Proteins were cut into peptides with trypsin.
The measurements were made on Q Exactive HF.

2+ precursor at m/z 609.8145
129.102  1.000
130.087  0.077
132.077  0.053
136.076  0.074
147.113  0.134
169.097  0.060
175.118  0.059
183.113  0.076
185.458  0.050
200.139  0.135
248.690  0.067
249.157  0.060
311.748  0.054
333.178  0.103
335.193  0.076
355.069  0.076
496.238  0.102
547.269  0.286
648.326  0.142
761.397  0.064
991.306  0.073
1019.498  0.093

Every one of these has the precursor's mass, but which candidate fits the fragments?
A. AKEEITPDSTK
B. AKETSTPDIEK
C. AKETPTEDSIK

Select A (AKEEITPDSTK).

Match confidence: secure, 99%
Assignments: 129.102 y1-H2O, 130.087 y1-NH3, 147.113 y1, 183.113 b2-NH3, 200.139 b2, 335.193 y3, 547.269 y5, 648.326 y6, 761.397 y7, 1019.498 y9